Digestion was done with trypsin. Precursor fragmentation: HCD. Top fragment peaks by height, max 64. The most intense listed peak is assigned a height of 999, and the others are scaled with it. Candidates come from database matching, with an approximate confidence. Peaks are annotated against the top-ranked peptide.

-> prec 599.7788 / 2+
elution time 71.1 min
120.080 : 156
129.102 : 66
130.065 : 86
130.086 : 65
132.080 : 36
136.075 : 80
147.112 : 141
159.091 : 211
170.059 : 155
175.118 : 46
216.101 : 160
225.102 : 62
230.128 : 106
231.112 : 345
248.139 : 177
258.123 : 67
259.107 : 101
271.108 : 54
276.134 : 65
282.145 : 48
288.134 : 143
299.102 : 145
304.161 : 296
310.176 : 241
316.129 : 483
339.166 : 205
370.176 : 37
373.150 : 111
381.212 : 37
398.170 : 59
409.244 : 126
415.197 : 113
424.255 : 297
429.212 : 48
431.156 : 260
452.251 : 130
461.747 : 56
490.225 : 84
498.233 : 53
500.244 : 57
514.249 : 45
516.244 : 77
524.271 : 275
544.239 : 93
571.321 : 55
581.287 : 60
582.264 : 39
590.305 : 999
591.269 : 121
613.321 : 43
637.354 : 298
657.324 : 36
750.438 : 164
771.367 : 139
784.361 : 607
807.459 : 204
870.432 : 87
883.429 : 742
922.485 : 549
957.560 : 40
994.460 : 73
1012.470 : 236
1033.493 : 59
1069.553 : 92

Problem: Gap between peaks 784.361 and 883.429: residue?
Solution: A residue mass of 99.068, that of valine (V), matches the observed gap of 99.068.

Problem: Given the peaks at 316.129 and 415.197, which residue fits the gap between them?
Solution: The separation is 99.068, consistent with valine (V) at residue mass 99.068.

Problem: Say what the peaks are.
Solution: 175.118 (y1) | 304.161 (y2) | 490.225 (y4) | 784.361 (y6) | 883.429 (y7) | 1012.470 (y8) | 316.129 (b2) | 415.197 (b3) | 994.460 (y8-H2O) | 288.134 (a2) | 591.269 (parent-NH3^2) | 120.080 (Imm-F) | 159.091 (Imm-W)

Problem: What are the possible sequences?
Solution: WEVFFADER
Posterior probability: 99%
Other possibilities: -

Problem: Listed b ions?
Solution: b2 and b3.

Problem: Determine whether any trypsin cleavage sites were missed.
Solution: No missed cleavages.